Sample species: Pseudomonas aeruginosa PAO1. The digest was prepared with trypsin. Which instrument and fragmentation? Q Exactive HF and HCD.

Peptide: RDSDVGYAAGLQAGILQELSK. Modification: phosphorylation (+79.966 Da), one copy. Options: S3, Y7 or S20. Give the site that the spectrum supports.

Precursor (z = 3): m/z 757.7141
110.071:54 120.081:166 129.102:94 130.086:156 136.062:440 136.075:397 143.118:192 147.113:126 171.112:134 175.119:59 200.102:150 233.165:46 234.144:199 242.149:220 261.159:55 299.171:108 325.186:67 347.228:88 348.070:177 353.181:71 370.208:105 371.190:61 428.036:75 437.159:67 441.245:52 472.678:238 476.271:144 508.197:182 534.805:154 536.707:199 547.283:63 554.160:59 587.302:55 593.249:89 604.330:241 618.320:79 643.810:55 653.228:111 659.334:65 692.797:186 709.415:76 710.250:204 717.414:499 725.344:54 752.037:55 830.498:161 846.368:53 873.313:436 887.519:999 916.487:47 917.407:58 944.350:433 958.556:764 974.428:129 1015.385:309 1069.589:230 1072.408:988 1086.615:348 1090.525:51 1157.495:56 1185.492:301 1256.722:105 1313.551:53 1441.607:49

Evidence: b(4) at 554.160, b(5) at 653.228 and b(6) at 710.250. Fits S3. Does not fit Y7. Ion evidence (y(8) at 887.519, y(9) at 958.556 and b(10) at 1072.408) fits S3, not S20. The location is S3: RDS(+79.97)DVGYAAGLQAGILQELSK.

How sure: good
Assigned peaks:
ion	m/z
y(1)	147.113
y(2)	234.144
y(3)	347.228
y(4)	476.271
y(5)	604.330
y(6)	717.414
y(7)	830.498
y(8)	887.519
y(9)	958.556
y(10)	1086.615
y(12)	1256.722
b(4)	554.160
b(5)	653.228
b(6)	710.250
b(7)	873.313
b(7)(2+)	437.159
b(8)	944.350
b(8)(2+)	472.678
b(9)	1015.385
b(9)(2+)	508.197
b(10)	1072.408
b(10)(2+)	536.707
b(11)	1185.492
b(11)(2+)	593.249
b(12)	1313.551
b(13)(2+)	692.797
b(14)	1441.607
y(1)-H2O	129.102
y(1)-NH3	130.086
y(5)-NH3	587.302
y(10)-NH3	1069.589
y(10)-H2O(2+)	534.805
b(8)-H3PO4	846.368
b(9)-H3PO4	917.407
b(10)-H3PO4	974.428
b(13)-H3PO4(2+)	643.810
a(11)	1157.495
int. GL-CO	143.118
int. GL	171.112
int. QA	200.102
int. LQ	242.149
int. GLQ	299.171
int. LQE-H2O	353.181
int. AGLQ	370.208
int. LQE	371.190
Y immonium	136.075